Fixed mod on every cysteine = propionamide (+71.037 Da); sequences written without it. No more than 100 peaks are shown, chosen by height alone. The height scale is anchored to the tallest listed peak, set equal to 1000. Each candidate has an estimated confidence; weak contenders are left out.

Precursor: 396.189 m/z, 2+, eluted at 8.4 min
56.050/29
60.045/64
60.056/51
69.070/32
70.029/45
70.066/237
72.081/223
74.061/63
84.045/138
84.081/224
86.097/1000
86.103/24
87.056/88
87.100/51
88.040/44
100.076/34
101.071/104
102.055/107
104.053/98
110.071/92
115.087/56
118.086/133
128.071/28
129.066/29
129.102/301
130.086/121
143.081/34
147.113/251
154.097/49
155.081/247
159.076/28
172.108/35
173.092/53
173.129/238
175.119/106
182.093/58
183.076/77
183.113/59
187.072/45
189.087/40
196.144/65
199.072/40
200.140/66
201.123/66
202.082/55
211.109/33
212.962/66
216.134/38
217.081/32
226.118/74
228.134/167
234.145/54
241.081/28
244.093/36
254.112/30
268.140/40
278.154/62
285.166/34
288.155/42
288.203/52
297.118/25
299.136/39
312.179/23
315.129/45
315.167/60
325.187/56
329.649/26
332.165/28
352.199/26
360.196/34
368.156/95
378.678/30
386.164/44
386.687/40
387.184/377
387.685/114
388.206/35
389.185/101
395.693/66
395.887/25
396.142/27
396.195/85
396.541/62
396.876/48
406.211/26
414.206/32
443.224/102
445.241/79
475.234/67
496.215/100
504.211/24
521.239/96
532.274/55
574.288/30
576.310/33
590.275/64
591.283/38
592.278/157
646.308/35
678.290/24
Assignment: QAADQMK [almost certain, 99%]
Mods: none
Calculated mass: 790.3643 Da
Share of listed intensity explained: 33%
Bond coverage: 6 of 6
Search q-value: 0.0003
Protein match: Radixin (RDX, Q32LP2)
Location: 406-412
Species: Bos taurus
Observed mass: 790.363 Da
Order not shown by the fragments: none
Marked peaks: Q-NH3 immonium 84.05; K-NH3 immonium 84.08; D immonium 88.04; a1 101.07; M immonium 104.05; y1-H2O 129.10; y1-NH3 130.09; y1 147.11; a2 172.11; b2-H2O 182.09; b2-NH3 183.08; b3-NH3 254.11; y2 278.15; int. ADQ 315.13; y6²⁺ 332.17; b4-H2O 368.16; b4 386.16; p-H2O²⁺ 387.18; p-H2O²⁺+i 387.69; y3-NH3 389.19; y3 406.21; b5-H2O 496.22; y4-NH3 504.21; y4 521.24; y5 592.28

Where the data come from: The origin of the sample is Bos taurus. Conditions of this sample: strain: German Holstein; material: kidney cortex and medulla; medium: total mixed ration, 15% crude protein. The proteins had been digested by trypsin. The mass spectrometer was Q Exactive HF.